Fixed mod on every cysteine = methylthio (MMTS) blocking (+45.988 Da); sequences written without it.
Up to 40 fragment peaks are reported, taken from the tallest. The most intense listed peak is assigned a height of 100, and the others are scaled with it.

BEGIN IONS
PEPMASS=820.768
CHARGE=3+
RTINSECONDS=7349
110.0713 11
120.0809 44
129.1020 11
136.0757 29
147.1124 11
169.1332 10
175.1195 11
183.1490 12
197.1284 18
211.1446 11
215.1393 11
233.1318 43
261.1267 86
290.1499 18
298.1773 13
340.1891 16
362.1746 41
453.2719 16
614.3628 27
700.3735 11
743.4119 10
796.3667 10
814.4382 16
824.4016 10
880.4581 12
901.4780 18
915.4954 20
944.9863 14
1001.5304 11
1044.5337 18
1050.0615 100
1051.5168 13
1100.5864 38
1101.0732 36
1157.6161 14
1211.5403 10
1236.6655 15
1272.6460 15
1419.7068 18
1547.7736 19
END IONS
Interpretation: M(+15.99)LTPLELVQFDIETAEPVRDK, near certain
Chemical formula: C109H178N26O36S
Monoisotopic mass: 2459.2618 Da
Share of listed intensity explained: 78%
Bonds covered: 15 of 20
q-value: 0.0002
Measured neutral mass: 2459.282 Da
Residues whose order the peaks leave open: M1-L2, T14-A15, P17-D20
Peaks accounted for: y18 2+ 1050.0615 | b2 261.1267 | imm. F 120.0809 | a2 233.1318 | b3 362.1746 | y19 2+ 1100.5864 | y5 614.3628 | y8 915.4954 | y13 1547.7736 | b2-CH4SO 197.1284 | y12 1419.7068 | y9 1044.5337 | b7 814.4382 | internal-PLEL 453.2719 | internal-PLE 340.1891 | y11 1272.6460 | y10 1157.6161 | y16 2+ 944.9863 | b3-CH4SO 298.1773 | internal-PL-CO 183.1490 | y15 2+ 880.4581 | y17 2+ 1001.5304 | y1 147.1124 | internal-PL 211.1446 | y18 3+ 700.3735 | internal-LT 215.1393 | y1-H2O 129.1020 | y6 743.4119

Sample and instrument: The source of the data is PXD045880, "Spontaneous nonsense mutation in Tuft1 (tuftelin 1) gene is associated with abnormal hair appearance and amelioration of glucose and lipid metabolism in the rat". The sample is from Rattus norvegicus. Sample details: strain: BXH6 recombinant inbred; material: liver; genotype: wild type. Cleaved with trypsin. Mass spectrometer Orbitrap Exploris 480, fragmentation HCD.